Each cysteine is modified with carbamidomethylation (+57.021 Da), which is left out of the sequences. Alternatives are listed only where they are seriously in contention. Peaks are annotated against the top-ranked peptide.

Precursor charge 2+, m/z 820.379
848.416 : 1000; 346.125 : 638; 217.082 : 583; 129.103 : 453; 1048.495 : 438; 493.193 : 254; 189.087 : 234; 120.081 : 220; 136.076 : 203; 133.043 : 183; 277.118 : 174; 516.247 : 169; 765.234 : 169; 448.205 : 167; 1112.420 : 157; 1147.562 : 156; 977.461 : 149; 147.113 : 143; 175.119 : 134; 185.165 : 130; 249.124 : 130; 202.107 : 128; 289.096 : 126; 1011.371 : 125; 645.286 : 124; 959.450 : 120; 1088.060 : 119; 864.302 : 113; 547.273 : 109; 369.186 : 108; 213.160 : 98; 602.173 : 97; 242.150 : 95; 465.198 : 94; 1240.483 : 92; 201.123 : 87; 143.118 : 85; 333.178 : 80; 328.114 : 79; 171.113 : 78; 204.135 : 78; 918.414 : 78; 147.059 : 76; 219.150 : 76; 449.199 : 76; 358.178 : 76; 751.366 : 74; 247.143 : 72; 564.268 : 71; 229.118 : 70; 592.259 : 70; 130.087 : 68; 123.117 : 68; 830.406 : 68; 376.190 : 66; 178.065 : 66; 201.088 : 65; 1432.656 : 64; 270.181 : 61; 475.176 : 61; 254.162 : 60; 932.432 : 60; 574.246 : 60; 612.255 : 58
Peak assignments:
* 147.113 = y(1) +K
* 204.135 = y(2) +G
* 333.178 = y(3) +E
* 448.205 = y(4) +D
* 547.273 = y(5) +V
* 751.366 = y(7) +GF
* 376.190 = y(7)^2
* 848.416 = y(8) +P
* 977.461 = y(9) +E
* 1048.495 = y(10) +A
* 1147.562 = y(11) +V
* 217.082 = b(2) +SE
* 346.125 = b(3) +E
* 493.193 = b(4) +F
* 592.259 = b(5) +V
* 129.103 = y(1)-18
* 130.087 = y(1)-17
* 830.406 = y(8)-18
* 959.450 = y(9)-18
* 328.114 = b(3)-18
* 574.246 = b(5)-18
* 645.286 = b(6)-18
* 189.087 = a(2)
* 465.198 = a(4)
* 564.268 = a(5)
* 143.118 = int VA-28
* 171.113 = int VA
* 201.088 = int AE
* 219.150 = int FV-28
* 247.143 = int FV
* 249.124 = int EF-28
* 277.118 = int EF
* 516.247 = int PGFVD
* 120.081 = F immonium
Peptide call: SEEFVAEPGFVDEGK
Confidence: confident, 99%
Mods: none | Molecular formula: C73H106N16O27 | Cleavages seen: 12 of 14 | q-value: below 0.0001 | Protein match: Uncharacterized protein (Esi_0116_0085, D8LDE0) | Order not fixed by the main ion series: S1-E2, G9-F10

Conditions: The biological material was derived from Ectocarpus siliculosus. Sample conditions: strain: Ec32; material: histones from isolated nuclei; extract: acid-extracted histones, SDS-PAGE gel band, protease digest. Proteins were cut into peptides with trypsin. Instrument = Q Exactive HF-X; fragmentation = HCD.